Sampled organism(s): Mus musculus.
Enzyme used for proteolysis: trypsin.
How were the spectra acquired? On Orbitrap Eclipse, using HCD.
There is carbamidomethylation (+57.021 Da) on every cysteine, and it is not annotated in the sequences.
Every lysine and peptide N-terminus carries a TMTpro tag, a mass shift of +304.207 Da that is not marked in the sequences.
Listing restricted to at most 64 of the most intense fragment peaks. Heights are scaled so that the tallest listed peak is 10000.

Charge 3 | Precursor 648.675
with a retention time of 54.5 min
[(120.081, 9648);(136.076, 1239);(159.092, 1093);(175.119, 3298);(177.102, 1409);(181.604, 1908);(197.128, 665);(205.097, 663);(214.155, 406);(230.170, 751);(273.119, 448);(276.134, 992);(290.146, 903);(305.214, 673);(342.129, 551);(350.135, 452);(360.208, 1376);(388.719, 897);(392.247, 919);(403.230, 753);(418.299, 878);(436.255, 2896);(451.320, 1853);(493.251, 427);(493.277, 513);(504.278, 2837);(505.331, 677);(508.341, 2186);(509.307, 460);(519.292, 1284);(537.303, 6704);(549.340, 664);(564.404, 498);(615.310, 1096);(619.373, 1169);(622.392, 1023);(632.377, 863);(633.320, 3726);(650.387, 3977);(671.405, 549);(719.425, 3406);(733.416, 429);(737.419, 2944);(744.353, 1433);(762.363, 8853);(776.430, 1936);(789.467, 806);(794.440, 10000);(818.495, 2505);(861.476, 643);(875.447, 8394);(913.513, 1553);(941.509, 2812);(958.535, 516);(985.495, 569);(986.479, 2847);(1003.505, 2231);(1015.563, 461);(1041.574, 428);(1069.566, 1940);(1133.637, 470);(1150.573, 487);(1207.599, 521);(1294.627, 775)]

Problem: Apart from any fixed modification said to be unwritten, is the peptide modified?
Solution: No.

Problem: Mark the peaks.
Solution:
mz,ion
120.081,immonium F
175.119,y1
177.102,int GF-CO
205.097,int GF
273.119,y2-NH3
276.134,int FQ
290.146,y2
305.214,intact tag
403.230,y3
436.255,b1
493.251,y8-H2O(2+)
504.278,y4
509.307,a2
519.292,b2-H2O
537.303,b2
615.310,y5-H2O
622.392,a3
632.377,b3-H2O
633.320,y5
650.387,b3
737.419,b4
744.353,y6-H2O
762.363,y6
776.430,b5-H2O
794.440,b5
875.447,y7
913.513,a6
941.509,b6
985.495,y8-H2O
986.479,y8-NH3
1003.505,y8
1041.574,a7
1069.566,b7
1150.573,y9
1207.599,y10
1294.627,y11

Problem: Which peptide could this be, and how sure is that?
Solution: MTISGFQIEETIDR [very high]

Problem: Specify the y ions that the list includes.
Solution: y1, y2, y3, y4, y5, y6, y7, y8, y9, y10 and y11.

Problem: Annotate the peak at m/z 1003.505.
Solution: For m/z 1003.505, the assignment is y8: the last 8 residues (QIEETIDR), charge 1+.